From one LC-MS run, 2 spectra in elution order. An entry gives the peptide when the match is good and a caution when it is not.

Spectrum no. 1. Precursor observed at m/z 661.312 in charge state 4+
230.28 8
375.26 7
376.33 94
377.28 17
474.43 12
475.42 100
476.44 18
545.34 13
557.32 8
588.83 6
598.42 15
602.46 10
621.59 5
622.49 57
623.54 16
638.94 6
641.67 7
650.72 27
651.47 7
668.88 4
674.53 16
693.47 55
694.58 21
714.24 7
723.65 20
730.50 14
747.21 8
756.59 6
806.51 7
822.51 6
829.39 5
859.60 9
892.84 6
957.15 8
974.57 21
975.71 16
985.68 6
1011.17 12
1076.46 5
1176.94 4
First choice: [+229.1629]-LMAGQEDSNGC[+57.0215]INYEAFVK[+229.1629], carrying a calcium ion in place of two protons (+37.947 Da) at an undetermined site 0.90
Precursor neutral mass: 2641.219 Da
Ions assigned:
* 475.42 = y2
* 376.33 = y1
* 622.49 = y3
* 693.47 = y4
* 694.58 = y4 M+1
* 476.44 = y2 M+1
* 377.28 = y1 M+1
* 623.54 = y3 M+1
* 598.42 = b9-H2O²⁺
* 730.50 = b5
* 545.34 = b3
* 1011.17 = b16²⁺
* 474.43 = b2
* 602.46 = b4
* 859.60 = b6
* 957.15 = y14²⁺
* 985.68 = y6
* 822.51 = y5
* 829.39 = b13²⁺

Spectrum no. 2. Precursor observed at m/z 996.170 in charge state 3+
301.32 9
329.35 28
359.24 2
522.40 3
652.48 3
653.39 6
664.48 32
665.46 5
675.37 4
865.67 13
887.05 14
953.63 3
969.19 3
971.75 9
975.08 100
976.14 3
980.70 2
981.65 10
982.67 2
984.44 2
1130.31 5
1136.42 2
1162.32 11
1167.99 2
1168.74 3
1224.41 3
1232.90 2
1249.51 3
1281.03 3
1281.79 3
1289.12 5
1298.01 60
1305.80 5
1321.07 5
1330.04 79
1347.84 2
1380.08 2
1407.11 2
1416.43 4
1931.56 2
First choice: not identified
Precursor neutral mass: 2985.488 Da

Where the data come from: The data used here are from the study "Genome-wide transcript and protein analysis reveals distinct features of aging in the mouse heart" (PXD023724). The biological material was derived from Mus musculus. Proteolysis: trypsin. Data were collected with CID fragmentation on Orbitrap Fusion. The fragment scans are low resolution (about ±0.5 m/z).